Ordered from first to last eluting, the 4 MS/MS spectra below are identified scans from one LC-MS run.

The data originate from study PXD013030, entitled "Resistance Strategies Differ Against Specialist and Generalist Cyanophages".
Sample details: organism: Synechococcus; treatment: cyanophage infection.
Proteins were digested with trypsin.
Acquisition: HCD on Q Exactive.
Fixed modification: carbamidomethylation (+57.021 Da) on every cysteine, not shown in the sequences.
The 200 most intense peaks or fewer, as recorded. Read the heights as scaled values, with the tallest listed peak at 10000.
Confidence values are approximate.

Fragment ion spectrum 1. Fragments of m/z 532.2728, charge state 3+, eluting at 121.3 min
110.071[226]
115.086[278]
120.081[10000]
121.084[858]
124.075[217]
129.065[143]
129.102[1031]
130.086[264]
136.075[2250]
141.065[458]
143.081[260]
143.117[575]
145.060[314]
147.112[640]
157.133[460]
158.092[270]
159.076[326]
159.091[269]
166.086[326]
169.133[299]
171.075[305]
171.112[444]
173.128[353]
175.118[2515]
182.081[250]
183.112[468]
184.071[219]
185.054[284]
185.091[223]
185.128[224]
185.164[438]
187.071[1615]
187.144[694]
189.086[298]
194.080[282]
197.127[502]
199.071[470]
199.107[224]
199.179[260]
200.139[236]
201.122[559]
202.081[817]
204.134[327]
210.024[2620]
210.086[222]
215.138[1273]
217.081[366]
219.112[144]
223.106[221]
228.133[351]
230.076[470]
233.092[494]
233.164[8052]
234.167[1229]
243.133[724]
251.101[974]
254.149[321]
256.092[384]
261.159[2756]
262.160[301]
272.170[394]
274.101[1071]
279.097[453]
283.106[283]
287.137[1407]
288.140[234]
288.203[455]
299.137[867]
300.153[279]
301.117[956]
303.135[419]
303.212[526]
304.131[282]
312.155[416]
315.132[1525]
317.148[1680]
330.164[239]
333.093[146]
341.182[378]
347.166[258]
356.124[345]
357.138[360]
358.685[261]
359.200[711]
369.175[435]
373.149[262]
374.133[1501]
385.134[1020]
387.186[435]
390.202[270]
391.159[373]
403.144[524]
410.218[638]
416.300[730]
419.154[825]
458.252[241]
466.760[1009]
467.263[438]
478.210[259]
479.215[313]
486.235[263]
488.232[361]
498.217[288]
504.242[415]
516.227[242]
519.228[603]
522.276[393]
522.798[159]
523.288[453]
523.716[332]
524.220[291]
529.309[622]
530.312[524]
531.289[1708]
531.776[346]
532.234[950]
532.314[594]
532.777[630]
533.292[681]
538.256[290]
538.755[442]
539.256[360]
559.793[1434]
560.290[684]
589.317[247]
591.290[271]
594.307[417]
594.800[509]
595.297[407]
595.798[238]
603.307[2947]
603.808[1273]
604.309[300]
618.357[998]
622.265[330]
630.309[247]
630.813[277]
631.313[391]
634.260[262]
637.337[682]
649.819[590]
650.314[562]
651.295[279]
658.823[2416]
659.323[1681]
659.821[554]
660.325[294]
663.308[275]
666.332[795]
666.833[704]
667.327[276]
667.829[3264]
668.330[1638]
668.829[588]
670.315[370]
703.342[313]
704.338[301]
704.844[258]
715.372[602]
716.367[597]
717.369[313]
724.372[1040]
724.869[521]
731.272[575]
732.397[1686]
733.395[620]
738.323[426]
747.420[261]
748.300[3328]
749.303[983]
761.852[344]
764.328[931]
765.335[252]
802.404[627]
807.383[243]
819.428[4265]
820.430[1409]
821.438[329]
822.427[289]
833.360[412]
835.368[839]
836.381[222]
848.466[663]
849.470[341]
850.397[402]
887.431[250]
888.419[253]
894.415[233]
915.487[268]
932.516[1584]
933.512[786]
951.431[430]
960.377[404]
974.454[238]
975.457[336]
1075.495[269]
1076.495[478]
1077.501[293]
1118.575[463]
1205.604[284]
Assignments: [(175.118, "y1"), (303.212, "y2"), (416.300, "y3"), (618.357, "y5"), (732.397, "y6"), (819.428, "y7"), (410.218, "y7²⁺"), (932.516, "y8"), (466.760, "y8²⁺"), (1118.575, "y10"), (559.793, "y10²⁺"), (1205.604, "y11"), (603.307, "y11²⁺"), (667.829, "y12²⁺"), (724.372, "y13²⁺"), (261.159, "b2"), (390.202, "b3"), (158.092, "y1-NH3"), (200.139, "y3-NH3²⁺"), (715.372, "y6-NH3"), (802.404, "y7-NH3"), (915.487, "y8-NH3"), (522.276, "y9-H2O²⁺"), (594.307, "y11-H2O²⁺"), (594.800, "y11-NH3²⁺"), (658.823, "y12-H2O²⁺"), (233.164, "a2"), (145.060, "internal-SG"), (159.076, "internal-GE-CO"), (173.128, "internal-LS-CO"), (183.112, "internal-LS-H2O"), (184.071, "internal-SN-H2O"), (187.071, "internal-GE"), (189.086, "internal-ES-CO"), (199.071, "internal-ES-H2O"), (201.122, "internal-LS"), (202.081, "internal-SN"), (215.138, "internal-LE-CO"), (217.081, "internal-ES"), (243.133, "internal-LE"), (256.092, "internal-ESG-H2O"), (274.101, "internal-ESG"), (300.153, "internal-GEL"), (312.155, "internal-LES-H2O"), (330.164, "internal-LES"), (387.186, "internal-LESG"), (403.144, "internal-ESGE"), (120.081, "Imm-F"), (121.084, "Imm-F M+1"), (234.167, "a2 M+1"), (262.160, "b2 M+1"), (467.263, "y8²⁺ M+1"), (560.290, "y10²⁺ M+1"), (595.297, "y11-NH3²⁺ M+1"), (595.798, "y11-NH3²⁺ M+2"), (603.808, "y11²⁺ M+1"), (604.309, "y11²⁺ M+2"), (659.323, "y12-H2O²⁺ M+1"), (659.821, "y12-H2O²⁺ M+2"), (660.325, "y12-H2O²⁺ M+3"), (668.330, "y12²⁺ M+1"), (668.829, "y12²⁺ M+2"), (724.869, "y13²⁺ M+1"), (733.395, "y6 M+1"), (820.430, "y7 M+1"), (821.438, "y7 M+2"), (933.512, "y8 M+1")]
Interpretation: FLESGELSNSDLKR, high
Elemental formula: C68H111N19O25; Calculated monoisotopic mass: 1593.7999 Da

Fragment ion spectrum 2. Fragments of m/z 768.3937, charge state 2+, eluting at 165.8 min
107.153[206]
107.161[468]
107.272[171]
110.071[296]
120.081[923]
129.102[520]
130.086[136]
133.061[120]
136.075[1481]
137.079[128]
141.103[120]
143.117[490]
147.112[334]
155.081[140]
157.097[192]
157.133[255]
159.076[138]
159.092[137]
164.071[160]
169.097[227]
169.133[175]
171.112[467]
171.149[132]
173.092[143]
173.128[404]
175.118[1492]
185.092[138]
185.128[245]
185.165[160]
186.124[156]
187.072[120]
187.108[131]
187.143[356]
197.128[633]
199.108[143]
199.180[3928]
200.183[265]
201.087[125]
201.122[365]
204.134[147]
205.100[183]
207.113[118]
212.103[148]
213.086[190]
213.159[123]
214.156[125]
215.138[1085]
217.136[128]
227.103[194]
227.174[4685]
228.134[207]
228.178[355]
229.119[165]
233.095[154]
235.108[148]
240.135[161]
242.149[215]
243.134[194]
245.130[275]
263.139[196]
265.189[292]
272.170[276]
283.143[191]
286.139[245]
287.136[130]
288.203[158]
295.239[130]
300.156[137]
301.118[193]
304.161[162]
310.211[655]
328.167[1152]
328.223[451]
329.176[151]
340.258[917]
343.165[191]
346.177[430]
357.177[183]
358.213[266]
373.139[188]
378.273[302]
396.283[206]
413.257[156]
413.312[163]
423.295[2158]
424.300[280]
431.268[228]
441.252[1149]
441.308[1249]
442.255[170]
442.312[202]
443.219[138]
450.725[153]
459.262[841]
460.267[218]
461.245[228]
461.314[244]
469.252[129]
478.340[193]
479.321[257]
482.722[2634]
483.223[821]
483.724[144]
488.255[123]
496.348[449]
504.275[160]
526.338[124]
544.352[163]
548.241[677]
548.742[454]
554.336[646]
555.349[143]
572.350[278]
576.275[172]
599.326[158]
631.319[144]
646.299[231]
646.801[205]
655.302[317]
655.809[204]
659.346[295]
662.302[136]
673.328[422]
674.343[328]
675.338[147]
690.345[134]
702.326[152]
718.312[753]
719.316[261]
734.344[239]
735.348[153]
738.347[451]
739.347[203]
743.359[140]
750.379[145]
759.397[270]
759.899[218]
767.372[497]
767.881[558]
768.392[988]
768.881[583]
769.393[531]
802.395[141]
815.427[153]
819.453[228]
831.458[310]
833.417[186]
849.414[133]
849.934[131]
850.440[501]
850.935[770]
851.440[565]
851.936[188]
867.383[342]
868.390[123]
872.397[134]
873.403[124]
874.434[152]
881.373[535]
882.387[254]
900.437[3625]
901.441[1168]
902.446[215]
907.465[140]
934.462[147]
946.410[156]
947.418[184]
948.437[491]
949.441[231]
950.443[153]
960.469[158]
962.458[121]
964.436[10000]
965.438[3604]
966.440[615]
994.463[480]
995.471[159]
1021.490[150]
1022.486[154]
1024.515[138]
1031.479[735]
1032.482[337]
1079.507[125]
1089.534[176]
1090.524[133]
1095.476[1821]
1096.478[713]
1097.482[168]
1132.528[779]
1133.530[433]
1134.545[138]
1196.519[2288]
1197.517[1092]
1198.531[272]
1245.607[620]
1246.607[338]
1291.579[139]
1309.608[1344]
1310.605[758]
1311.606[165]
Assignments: [(175.118, "y1"), (304.161, "y2"), (504.275, "y4"), (738.347, "y6"), (867.383, "y7"), (964.436, "y8"), (482.722, "y8²⁺"), (1095.476, "y9"), (548.241, "y9²⁺"), (1196.519, "y10"), (1309.608, "y11"), (655.302, "y11²⁺"), (227.174, "b2"), (340.258, "b3"), (441.308, "b4"), (572.350, "b5"), (287.136, "y2-NH3"), (674.343, "y6-CH4SO"), (900.437, "y8-CH4SO"), (947.418, "y8-NH3"), (450.725, "y8-CH4SO²⁺"), (1031.479, "y9-CH4SO"), (1132.528, "y10-CH4SO"), (1245.607, "y11-CH4SO"), (646.299, "y11-H2O²⁺"), (423.295, "b4-H2O"), (554.336, "b5-H2O"), (199.180, "a2"), (413.312, "a4"), (544.352, "a5"), (768.392, "precursor²⁺"), (173.128, "internal-SI-CO"), (187.143, "internal-LT-CO"), (197.128, "internal-LT-H2O"), (199.108, "internal-PE-CO"), (201.122, "internal-SI"), (205.100, "internal-TM-CO"), (215.138, "internal-LT"), (227.103, "internal-PE"), (233.095, "internal-TM"), (243.134, "internal-IE"), (310.211, "internal-ILT-H2O"), (328.167, "internal-LTM-H2O"), (328.223, "internal-ILT"), (346.177, "internal-LTM"), (459.262, "internal-ILTM"), (200.183, "a2 M+1"), (228.178, "b2 M+1"), (424.300, "b4-H2O M+1"), (442.312, "b4 M+1"), (460.267, "internal-ILTM M+1"), (483.223, "y8²⁺ M+1"), (483.724, "y8²⁺ M+2"), (548.742, "y9²⁺ M+1"), (646.801, "y11-H2O²⁺ M+1"), (655.809, "y11²⁺ M+1"), (739.347, "y6 M+1"), (868.390, "y7 M+1"), (901.441, "y8-CH4SO M+1"), (902.446, "y8-CH4SO M+2"), (965.438, "y8 M+1"), (966.440, "y8 M+2"), (1032.482, "y9-CH4SO M+1"), (1096.478, "y9 M+1"), (1097.482, "y9 M+2"), (1133.530, "y10-CH4SO M+1"), (1197.517, "y10 M+1"), (1198.531, "y10 M+2"), (1246.607, "y11-CH4SO M+1"), (1310.605, "y11 M+1"), (1311.606, "y11 M+2")]
Interpretation: LILTMPESM(+15.99)SIER, high
Elemental formula: C65H114N16O22S2; Calculated monoisotopic mass: 1534.7735 Da

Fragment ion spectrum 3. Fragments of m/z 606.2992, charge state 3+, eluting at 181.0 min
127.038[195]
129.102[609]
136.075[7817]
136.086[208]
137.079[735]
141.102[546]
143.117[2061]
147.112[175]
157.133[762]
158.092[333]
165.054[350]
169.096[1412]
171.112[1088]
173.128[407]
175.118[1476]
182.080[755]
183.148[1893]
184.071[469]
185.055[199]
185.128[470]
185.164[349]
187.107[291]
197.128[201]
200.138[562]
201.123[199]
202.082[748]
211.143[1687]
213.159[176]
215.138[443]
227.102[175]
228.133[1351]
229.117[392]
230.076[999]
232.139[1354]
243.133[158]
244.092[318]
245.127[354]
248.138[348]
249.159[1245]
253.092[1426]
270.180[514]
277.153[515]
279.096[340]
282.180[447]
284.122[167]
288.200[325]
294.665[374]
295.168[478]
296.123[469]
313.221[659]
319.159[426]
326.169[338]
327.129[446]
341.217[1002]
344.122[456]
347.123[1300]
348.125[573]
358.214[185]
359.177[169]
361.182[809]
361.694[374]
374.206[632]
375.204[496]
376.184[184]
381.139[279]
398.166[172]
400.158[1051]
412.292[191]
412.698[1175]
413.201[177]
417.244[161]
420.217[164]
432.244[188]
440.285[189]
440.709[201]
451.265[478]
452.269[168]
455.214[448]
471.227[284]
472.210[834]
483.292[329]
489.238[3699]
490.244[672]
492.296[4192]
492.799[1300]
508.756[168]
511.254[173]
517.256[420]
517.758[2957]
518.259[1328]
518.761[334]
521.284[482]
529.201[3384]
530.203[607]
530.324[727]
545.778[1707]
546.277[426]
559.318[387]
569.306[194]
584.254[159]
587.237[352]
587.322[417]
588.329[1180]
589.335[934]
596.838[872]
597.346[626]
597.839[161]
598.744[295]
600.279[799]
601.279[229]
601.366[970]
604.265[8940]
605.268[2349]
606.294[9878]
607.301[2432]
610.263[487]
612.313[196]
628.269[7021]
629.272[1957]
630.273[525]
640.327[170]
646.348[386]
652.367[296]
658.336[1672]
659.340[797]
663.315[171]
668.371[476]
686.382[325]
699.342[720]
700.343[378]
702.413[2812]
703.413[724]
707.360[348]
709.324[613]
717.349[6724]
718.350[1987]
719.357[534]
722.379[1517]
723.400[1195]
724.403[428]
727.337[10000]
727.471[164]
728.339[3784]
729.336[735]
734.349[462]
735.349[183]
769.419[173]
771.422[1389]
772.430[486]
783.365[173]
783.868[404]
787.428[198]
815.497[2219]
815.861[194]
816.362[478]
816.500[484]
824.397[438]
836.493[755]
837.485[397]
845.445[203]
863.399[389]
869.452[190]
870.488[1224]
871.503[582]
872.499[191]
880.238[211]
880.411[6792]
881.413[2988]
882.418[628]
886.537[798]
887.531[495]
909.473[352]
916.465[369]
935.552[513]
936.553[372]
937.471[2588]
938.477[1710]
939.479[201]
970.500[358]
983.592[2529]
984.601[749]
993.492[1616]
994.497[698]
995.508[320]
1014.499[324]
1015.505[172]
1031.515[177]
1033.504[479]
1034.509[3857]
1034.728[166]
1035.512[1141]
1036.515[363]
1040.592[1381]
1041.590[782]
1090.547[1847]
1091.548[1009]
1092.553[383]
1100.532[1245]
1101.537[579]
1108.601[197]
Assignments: [(175.118, "y1"), (232.139, "y2"), (361.182, "y3"), (489.238, "y4"), (604.265, "y5"), (717.349, "y6"), (359.177, "y6²⁺"), (880.411, "y7"), (440.709, "y7²⁺"), (993.492, "y8"), (1090.547, "y9"), (545.778, "y9²⁺"), (253.092, "b2"), (400.158, "b3"), (529.201, "b4"), (628.269, "b5"), (727.337, "b6"), (824.397, "b7"), (412.698, "b7²⁺"), (937.471, "b8"), (1100.532, "b9"), (158.092, "y1-NH3"), (471.227, "y4-H2O"), (472.210, "y4-NH3"), (587.237, "y5-NH3"), (699.342, "y6-H2O"), (610.263, "b5-H2O"), (709.324, "b6-H2O"), (909.473, "a8"), (606.294, "precursor³⁺"), (183.148, "internal-PL-CO"), (197.128, "internal-VP"), (201.123, "internal-EV-CO"), (211.143, "internal-PL"), (229.117, "internal-EV"), (244.092, "internal-DQ"), (249.159, "internal-LY-CO"), (277.153, "internal-LY"), (374.206, "internal-PLY"), (376.184, "internal-FEV"), (136.075, "Imm-Y"), (137.079, "Imm-Y M+1"), (413.201, "b7²⁺ M+1"), (490.244, "y4 M+1"), (530.203, "b4 M+1"), (546.277, "y9²⁺ M+1"), (605.268, "y5 M+1"), (629.272, "b5 M+1"), (630.273, "b5 M+2"), (700.343, "y6-H2O M+1"), (718.350, "y6 M+1"), (719.357, "y6 M+2"), (728.339, "b6 M+1"), (729.336, "b6 M+2"), (881.413, "y7 M+1"), (882.418, "y7 M+2"), (938.477, "b8 M+1"), (939.479, "b8 M+2"), (994.497, "y8 M+1"), (995.508, "y8 M+2"), (1091.548, "y9 M+1"), (1092.553, "y9 M+2"), (1101.537, "b9 M+1")]
Interpretation: DHFEVVPLYIDQEGR, high
Elemental formula: C82H121N21O26; Calculated monoisotopic mass: 1815.8792 Da

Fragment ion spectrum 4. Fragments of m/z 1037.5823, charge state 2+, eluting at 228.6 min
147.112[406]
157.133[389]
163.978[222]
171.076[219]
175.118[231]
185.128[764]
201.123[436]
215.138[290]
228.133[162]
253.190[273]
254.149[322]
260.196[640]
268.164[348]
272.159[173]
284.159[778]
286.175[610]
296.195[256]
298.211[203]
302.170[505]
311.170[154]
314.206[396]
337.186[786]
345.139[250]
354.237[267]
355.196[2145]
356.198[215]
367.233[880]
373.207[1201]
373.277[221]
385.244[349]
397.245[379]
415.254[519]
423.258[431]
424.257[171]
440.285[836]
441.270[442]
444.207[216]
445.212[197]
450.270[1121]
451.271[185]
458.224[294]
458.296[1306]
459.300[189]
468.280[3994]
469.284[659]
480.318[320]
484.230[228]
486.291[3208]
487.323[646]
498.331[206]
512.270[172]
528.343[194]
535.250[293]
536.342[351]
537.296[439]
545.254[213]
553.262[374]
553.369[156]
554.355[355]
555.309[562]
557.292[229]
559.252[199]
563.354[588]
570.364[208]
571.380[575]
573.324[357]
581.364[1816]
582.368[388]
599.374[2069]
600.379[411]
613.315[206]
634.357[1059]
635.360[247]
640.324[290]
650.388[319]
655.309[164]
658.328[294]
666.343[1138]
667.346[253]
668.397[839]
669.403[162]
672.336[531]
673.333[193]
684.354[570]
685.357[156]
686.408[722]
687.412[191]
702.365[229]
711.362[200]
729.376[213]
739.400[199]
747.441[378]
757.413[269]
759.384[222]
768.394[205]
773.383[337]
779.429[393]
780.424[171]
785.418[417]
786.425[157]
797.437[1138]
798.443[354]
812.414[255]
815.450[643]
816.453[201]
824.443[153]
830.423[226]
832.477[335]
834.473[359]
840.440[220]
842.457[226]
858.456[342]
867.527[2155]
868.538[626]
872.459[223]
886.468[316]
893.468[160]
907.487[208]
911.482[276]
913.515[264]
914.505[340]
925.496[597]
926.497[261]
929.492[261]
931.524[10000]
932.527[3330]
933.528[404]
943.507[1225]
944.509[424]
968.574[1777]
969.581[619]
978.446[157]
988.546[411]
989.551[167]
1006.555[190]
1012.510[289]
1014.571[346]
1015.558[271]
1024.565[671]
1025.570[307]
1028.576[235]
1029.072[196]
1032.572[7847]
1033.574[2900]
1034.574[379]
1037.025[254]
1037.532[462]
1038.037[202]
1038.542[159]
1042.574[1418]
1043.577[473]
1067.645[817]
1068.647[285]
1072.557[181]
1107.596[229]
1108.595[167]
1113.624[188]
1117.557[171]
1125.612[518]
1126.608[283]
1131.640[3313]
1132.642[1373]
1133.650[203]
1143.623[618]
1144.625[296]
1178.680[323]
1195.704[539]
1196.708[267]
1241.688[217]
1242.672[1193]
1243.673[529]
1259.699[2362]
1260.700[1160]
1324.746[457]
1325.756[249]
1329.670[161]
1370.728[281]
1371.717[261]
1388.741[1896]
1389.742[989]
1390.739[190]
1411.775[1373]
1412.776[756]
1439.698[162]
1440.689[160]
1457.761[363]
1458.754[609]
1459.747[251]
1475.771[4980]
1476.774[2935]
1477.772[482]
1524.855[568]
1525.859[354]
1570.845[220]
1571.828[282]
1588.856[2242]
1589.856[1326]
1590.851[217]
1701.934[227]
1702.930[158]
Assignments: [(147.112, "y1"), (260.196, "y2"), (373.277, "y3"), (487.323, "y4"), (634.357, "y5"), (747.441, "y6"), (834.473, "y7"), (931.524, "y8"), (1032.572, "y9"), (1131.640, "y10"), (1259.699, "y11"), (1388.741, "y12"), (1475.771, "y13"), (1588.856, "y14"), (1701.934, "y15"), (185.128, "b2"), (286.175, "b3"), (373.207, "b4"), (486.291, "b5"), (599.374, "b6"), (686.408, "b7"), (815.450, "b8"), (943.507, "b9"), (1042.574, "b10"), (1143.623, "b11"), (867.527, "y8-CH4SO"), (913.515, "y8-H2O"), (914.505, "y8-NH3"), (968.574, "y9-CH4SO"), (1014.571, "y9-H2O"), (1067.645, "y10-CH4SO"), (1113.624, "y10-H2O"), (1195.704, "y11-CH4SO"), (1241.688, "y11-H2O"), (1242.672, "y11-NH3"), (1324.746, "y12-CH4SO"), (1370.728, "y12-H2O"), (1411.775, "y13-CH4SO"), (1457.761, "y13-H2O"), (1458.754, "y13-NH3"), (1524.855, "y14-CH4SO"), (1570.845, "y14-H2O"), (1571.828, "y14-NH3"), (886.468, "y16-NH3²⁺"), (268.164, "b3-H2O"), (355.196, "b4-H2O"), (468.280, "b5-H2O"), (581.364, "b6-H2O"), (668.397, "b7-H2O"), (797.437, "b8-H2O"), (925.496, "b9-H2O"), (1024.565, "b10-H2O"), (1125.612, "b11-H2O"), (157.133, "a2"), (458.296, "a5"), (571.380, "a6"), (1028.576, "precursor-H2O²⁺"), (201.123, "internal-SL"), (215.138, "internal-LT"), (228.133, "internal-QV"), (284.159, "internal-LTS-H2O"), (296.195, "internal-SLL-H2O"), (302.170, "internal-LTS"), (314.206, "internal-SLL"), (345.139, "internal-SEQ"), (415.254, "internal-LTSL"), (444.207, "internal-SEQV"), (445.212, "internal-PSLM(+15.99)"), (458.224, "internal-LSEQ"), (559.252, "internal-PSLM(+15.99)N"), (672.336, "internal-PSLM(+15.99)NL"), (356.198, "b4-H2O M+1"), (459.300, "a5 M+1"), (469.284, "b5-H2O M+1"), (582.368, "b6-H2O M+1"), (600.379, "b6 M+1"), (635.360, "y5 M+1"), (669.403, "b7-H2O M+1"), (687.412, "b7 M+1"), (798.443, "b8-H2O M+1"), (816.453, "b8 M+1"), (868.538, "y8-CH4SO M+1"), (926.497, "b9-H2O M+1"), (932.527, "y8 M+1"), (933.528, "y8 M+2"), (944.509, "b9 M+1"), (969.581, "y9-CH4SO M+1"), (1025.570, "b10-H2O M+1"), (1029.072, "precursor-H2O²⁺ M+1"), (1033.574, "y9 M+1"), (1034.574, "y9 M+2"), (1043.577, "b10 M+1"), (1068.647, "y10-CH4SO M+1"), (1126.608, "b11-H2O M+1"), (1132.642, "y10 M+1"), (1133.650, "y10 M+2"), (1144.625, "b11 M+1"), (1196.708, "y11-CH4SO M+1"), (1243.673, "y11-NH3 M+1"), (1260.700, "y11 M+1"), (1325.756, "y12-CH4SO M+1"), (1389.742, "y12 M+1"), (1390.739, "y12 M+2"), (1412.776, "y13-CH4SO M+1"), (1459.747, "y13-NH3 M+1"), (1476.774, "y13 M+1"), (1477.772, "y13 M+2"), (1525.859, "y14-CH4SO M+1"), (1589.856, "y14 M+1"), (1590.851, "y14 M+2"), (1702.930, "y15 M+1")]
Interpretation: ALTSLLSEQVTPSLM(+15.99)NLLK, fairly high
Elemental formula: C91H160N22O30S; Calculated monoisotopic mass: 2073.1391 Da